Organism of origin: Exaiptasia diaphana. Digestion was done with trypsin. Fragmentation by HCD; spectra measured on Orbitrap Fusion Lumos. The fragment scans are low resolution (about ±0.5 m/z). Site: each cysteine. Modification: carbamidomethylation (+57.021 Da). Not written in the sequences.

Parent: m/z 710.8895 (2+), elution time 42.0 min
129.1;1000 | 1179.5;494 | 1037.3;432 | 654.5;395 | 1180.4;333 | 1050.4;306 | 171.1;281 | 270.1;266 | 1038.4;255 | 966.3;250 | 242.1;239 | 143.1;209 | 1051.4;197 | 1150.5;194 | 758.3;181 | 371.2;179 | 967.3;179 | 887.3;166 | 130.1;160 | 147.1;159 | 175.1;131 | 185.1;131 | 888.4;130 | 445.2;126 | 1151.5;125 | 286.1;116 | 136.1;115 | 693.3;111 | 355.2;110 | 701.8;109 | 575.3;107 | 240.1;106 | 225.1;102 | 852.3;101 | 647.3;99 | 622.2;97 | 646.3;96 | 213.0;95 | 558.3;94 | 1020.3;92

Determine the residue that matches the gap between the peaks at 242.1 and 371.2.
With a residue mass of 129.0, glutamate (E) matches the gap of 129.1.

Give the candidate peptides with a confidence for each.
  IKEYEAELAQVK [99%]

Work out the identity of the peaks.
147.1: y1; 445.2: y4; 558.3: y5; 758.3: y7; 887.3: y8; 1050.4: y9; 1179.5: y10; 654.5: y11++; 242.1: b2; 371.2: b3; 129.1: y1-H2O; 225.1: b2-NH3; 646.3: b5-NH3; 701.8: parent-H2O++; 136.1: imm Y; 1051.4: y9 isotope; 1180.4: y10 isotope

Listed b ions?
b2 and b3.